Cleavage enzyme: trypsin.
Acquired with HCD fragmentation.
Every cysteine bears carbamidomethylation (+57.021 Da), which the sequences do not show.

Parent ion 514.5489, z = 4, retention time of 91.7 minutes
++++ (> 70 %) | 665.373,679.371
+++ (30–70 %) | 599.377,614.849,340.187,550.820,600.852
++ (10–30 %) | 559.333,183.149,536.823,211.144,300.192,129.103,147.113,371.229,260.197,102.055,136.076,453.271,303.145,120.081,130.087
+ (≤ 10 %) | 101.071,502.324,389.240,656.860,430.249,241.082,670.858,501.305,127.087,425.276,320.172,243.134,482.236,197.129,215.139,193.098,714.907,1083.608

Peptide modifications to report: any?
The answer is no.

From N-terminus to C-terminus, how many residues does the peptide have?
18 residues.

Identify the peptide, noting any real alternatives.
1. YRVGLNRVAAQEVPIEIK [0.99]

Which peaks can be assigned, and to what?
101.071: Q immonium; 102.055: E immonium; 129.103: y1-H2O; 130.087: y1-NH3; 136.076: Y immonium; 147.113: y1; 183.149: PI-CO internal; 197.129: VP internal; 211.144: PI internal; 215.139: IE-CO internal; 243.134: IE internal; 260.197: y2; 300.192: y5 2+; 303.145: b2-NH3; 320.172: b2; 340.187: PIE internal; 371.229: y3-H2O; 389.240: y3; 430.249: b7 2+; 453.271: PIEI internal; 502.324: y4; 550.820: b10 2+; 599.377: y5; 614.849: b11 2+; 670.858: b12-NH3 2+; 679.371: b12 2+; 1083.608: b10-NH3

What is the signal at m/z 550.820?
The ion observed at m/z 550.820 is b10 2+. It represents the first 10 residues (YRVGLNRVAA), charge 2+.

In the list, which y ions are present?
y1, y2, y3, y4 and y5.

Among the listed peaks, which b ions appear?
b2, b7, b10, b11 and b12.

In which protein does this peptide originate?
Acyl-coenzyme A thioesterase 8 (Acot8, P58137), residues 172 to 189.